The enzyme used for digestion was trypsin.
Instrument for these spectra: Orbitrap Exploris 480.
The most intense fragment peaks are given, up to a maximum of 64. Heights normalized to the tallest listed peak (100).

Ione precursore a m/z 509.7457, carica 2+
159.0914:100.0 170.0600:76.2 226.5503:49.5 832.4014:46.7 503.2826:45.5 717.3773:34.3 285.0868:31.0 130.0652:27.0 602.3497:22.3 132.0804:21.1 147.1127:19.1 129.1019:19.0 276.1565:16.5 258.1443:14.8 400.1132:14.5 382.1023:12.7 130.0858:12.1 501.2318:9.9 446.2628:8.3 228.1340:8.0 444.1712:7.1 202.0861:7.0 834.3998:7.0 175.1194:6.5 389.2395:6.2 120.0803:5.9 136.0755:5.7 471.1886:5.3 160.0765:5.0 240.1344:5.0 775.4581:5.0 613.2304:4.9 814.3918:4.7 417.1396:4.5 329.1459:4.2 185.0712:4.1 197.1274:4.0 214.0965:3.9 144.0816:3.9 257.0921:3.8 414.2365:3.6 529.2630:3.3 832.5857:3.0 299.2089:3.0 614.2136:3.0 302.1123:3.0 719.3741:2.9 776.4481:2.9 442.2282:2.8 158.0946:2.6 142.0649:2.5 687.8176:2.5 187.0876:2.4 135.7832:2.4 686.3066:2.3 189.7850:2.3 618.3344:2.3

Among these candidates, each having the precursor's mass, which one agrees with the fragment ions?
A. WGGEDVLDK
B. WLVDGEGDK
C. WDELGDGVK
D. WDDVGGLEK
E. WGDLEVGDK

Option D. Matches among the b and y ions: 2 for A, 2 for B, 4 for C, 10 for D and 2 for E.

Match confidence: 0.99
Peak labels:
159.0914: imm(W)
832.4014: y(8)
503.2826: y(5)
717.3773: y(7)
602.3497: y(6)
147.1127: y(1)
129.1019: y(1)-H2O
276.1565: y(2)
258.1443: y(2)-H2O
130.0858: y(1)-NH3
501.2318: prec-NH3(2+)
446.2628: y(4)
228.1340: internal GGL
389.2395: y(3)
814.3918: y(8)-H2O
417.1396: b(3)
329.1459: internal DVGG
302.1123: b(2)